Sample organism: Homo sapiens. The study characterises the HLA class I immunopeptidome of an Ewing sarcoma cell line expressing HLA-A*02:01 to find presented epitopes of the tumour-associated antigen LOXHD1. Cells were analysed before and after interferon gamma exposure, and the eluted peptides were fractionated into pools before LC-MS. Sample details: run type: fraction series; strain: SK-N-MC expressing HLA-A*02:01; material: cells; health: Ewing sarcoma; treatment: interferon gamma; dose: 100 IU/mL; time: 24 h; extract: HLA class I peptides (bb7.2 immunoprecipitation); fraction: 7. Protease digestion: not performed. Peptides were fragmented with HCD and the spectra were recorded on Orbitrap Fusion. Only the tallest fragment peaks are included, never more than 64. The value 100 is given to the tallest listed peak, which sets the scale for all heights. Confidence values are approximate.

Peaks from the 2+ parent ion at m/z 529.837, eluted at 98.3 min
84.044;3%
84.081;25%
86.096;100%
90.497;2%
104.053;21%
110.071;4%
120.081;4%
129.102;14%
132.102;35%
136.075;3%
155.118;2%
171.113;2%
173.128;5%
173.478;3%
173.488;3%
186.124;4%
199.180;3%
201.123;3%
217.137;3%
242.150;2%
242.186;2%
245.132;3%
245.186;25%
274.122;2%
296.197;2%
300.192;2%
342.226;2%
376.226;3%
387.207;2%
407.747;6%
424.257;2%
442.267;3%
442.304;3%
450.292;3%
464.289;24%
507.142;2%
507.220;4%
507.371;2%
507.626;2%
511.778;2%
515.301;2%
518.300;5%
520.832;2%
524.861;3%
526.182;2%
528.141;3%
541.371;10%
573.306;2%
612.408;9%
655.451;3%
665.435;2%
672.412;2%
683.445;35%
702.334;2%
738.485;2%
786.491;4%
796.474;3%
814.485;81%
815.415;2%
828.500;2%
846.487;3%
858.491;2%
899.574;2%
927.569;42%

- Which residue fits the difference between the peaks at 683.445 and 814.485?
  Difference 131.040, in line with methionine (M) (residue mass 131.040).

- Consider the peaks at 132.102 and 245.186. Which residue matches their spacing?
  Gap of 113.084 observed, consistent with residue mass 113.084 for leucine or isoleucine (L/I).

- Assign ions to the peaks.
  132.10 [y1 +L] | 245.19 [y2 +L] | 376.23 [y3 +M] | 518.30 [y5 +AA] | 242.19 [b2 +KL] | 442.30 [b4 +SL] | 541.37 [b5 +V] | 612.41 [b6 +A] | 683.45 [b7 +A] | 342.23 [b7++] | 814.49 [b8 +M] | 407.75 [b8++] | 927.57 [b9 +L] | 464.29 [b9++] | 665.44 [b7-H2O] | 796.47 [b8-H2O] | 655.45 [a7] | 786.49 [a8] | 899.57 [a9] | 520.83 [precursor-H2O++] | 171.11 [VA internal] | 173.13 [LS-CO internal] | 201.12 [LS internal] | 217.14 [ML-CO internal] | 242.15 [VAA internal] | 245.13 [ML internal] | 274.12 [AAM internal] | 300.19 [SLV internal] | 387.21 [AAML internal] | 84.08 [K-NH3 immonium] | 86.10 [L/I immonium] | 104.05 [M immonium]

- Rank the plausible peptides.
  KLSLVAAMLL, 99%

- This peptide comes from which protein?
  Endoplasmic reticulum chaperone BiP (HSPA5, P11021), residues 2 to 11.

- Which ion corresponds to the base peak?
  m/z 86.096 is L/I immonium: the immonium ion of leucine or isoleucine.

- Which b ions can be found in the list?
  b2, b4, b5, b6, b7, b8 and b9.